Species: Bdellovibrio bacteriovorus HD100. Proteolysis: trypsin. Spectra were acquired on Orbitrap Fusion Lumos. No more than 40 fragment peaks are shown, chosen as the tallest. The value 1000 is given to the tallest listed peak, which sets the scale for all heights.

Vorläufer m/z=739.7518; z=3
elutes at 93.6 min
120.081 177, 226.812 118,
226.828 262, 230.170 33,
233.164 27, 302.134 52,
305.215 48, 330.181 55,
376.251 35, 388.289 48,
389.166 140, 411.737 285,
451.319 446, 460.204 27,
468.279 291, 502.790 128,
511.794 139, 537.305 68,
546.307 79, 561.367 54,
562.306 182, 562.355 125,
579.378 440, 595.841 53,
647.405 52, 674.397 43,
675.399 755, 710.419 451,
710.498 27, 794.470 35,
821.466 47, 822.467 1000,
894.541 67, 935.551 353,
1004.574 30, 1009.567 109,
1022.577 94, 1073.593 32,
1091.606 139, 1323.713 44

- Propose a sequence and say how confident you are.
  [TMTpro]-AGEIFISSVDALMQK[TMTpro]
Confidence in the match: 99%

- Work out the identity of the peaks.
  451.32 -> y1 | 579.38 -> y2 | 710.42 -> y3 | 894.54 -> y5 | 1009.57 -> y6 | 376.25 -> b1 | 675.40 -> b4 | 822.47 -> b5 | 935.55 -> b6 | 1022.58 -> b7 | 1323.71 -> b10 | 561.37 -> y2-H2O | 562.36 -> y2-NH3 | 546.31 -> y7-NH3 2+ | 1004.57 -> b7-H2O | 1091.61 -> b8-H2O | 647.41 -> a4 | 794.47 -> a5 | 302.13 -> SVD internal | 389.17 -> SSVD internal | 120.08 -> imm. F | 305.22 -> tag ion

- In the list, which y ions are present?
  y1, y2, y3, y5 and y6.

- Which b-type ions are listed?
  b1, b4, b5, b6, b7 and b10.

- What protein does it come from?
  Transcription-repair-coupling factor (mfd, Q6MGN1), residues 115 to 129.

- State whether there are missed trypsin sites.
  There are none.